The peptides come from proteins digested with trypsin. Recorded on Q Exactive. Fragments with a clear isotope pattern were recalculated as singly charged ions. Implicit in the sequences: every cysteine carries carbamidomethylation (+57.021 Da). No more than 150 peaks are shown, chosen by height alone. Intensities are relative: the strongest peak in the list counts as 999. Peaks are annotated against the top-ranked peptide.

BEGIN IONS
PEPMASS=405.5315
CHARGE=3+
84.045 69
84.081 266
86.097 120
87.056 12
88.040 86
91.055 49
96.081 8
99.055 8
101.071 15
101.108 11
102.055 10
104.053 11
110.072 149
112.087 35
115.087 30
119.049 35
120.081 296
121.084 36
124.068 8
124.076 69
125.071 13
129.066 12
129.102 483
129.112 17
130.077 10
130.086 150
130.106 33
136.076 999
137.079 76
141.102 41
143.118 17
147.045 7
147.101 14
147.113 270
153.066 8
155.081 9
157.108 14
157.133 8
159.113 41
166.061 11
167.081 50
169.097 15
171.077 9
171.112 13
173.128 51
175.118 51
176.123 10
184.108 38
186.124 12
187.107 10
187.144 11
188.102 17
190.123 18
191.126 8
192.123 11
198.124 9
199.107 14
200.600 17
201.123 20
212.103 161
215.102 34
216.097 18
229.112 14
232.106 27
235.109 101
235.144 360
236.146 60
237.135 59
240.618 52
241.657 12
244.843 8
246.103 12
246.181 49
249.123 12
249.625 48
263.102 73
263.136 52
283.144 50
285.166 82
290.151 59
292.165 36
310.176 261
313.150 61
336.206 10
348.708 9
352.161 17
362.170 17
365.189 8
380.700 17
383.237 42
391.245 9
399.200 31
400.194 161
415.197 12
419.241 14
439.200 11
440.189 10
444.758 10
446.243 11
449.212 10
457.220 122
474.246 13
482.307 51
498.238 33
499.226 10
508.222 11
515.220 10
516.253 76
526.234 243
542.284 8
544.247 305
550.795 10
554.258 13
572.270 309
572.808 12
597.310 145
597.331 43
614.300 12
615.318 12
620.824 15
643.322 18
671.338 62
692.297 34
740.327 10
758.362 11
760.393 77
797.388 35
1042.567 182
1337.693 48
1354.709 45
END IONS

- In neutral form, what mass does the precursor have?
  Neutral mass = 3 × (m/z − 1.00728) = 1213.573 Da.

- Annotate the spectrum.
  immonium Q-NH3 (84.045), immonium K-NH3 (84.081), immonium D (88.040), immonium Q (101.071), immonium K (101.108), immonium R-NH3 (112.087), immonium F (120.081), immonium F isotope (121.084), y1-H2O (129.102), a1 (129.112), y1-NH3 (130.086), immonium Y (136.076), immonium Y isotope (137.079), y1 (147.113), internal SV-CO (159.113), internal SV-H2O (169.097), internal SV (187.107), b3 2+ (200.600), internal VD (215.102), b4 2+ (229.112), internal DF-CO (235.109), internal DF (263.102), b2 (285.166), y2-H2O (292.165), y2 (310.176), internal VDF (362.170), b3 (400.194), b4-H2O (439.200), b4-NH3 (440.189), b4 (457.220), a5 (516.253), b5-H2O (526.234), b5 (544.247), y4-H2O (554.258), y4 (572.270), a6 (615.318), b6 (643.322), y5 (671.338), b7-H2O (740.327), y7-H2O (797.388)

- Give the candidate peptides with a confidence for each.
  * RQDGSVDFYK (very strong, 99%)

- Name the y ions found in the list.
  y1, y2, y4 and y5.